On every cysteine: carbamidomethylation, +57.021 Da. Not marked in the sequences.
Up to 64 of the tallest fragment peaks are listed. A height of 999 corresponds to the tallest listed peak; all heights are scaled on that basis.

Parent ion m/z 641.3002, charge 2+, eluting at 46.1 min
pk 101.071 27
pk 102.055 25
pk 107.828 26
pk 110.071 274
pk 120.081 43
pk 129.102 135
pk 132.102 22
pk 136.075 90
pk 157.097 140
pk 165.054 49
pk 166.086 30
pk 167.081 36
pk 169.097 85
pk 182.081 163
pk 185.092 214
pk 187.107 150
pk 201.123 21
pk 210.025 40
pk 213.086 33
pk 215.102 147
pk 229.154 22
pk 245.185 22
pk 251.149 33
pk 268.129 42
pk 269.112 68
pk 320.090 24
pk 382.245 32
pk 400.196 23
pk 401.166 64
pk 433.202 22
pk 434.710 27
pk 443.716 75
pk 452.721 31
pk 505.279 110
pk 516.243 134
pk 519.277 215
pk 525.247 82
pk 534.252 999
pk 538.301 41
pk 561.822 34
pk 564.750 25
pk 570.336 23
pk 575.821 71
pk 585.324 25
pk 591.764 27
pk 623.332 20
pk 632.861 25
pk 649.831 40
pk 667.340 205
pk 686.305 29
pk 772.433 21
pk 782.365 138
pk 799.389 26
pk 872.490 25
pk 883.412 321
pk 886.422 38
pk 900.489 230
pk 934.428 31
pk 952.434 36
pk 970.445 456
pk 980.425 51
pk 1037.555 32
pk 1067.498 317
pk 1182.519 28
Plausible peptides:
  VDPSTDERLSY (confidence 0.99)
PTMs: none | Calculated monoisotopic mass: 1280.5885 Da | Precursor error: -2.0 ppm | Cleavages seen: 9 of 10 | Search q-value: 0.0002 | Protein match: Plectin (PLEC, Q15149) | Residues: 3984-3994 | Protein's organism: Homo sapiens | Residues the ladder does not order: R8-L9
Annotation:
- imm(E), 102.055
- imm(Y), 136.075
- int PS-28, 157.097
- int PS-18, 167.081
- y1, 182.081
- int PS, 185.092
- a2, 187.107
- int LS, 201.123
- int DP, 213.086
- b2, 215.102
- y2, 269.112
- int DPST, 401.166
- y7-18^2+, 433.202
- y9-18^2+, 525.247
- y9^2+, 534.252
- y4, 538.301
- y10^2+, 591.764
- y5, 667.340
- int PSTDER, 686.305
- y6, 782.365
- y7, 883.412
- y8-18, 952.434
- y8, 970.445
- y9, 1067.498
- y10, 1182.519

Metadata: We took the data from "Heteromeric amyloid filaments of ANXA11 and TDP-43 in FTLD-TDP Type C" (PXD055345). Material from Homo sapiens was analysed. Experimental condition: material: prefrontal cortex, sarkosyl-insoluble filament extract; clinical group: FTLD-TDP type C; extract: sarkosyl-insoluble, chymotrypsin digest; fraction: 1. Proteins were digested with chymotrypsin. Run on Q Exactive Plus, fragmented with HCD.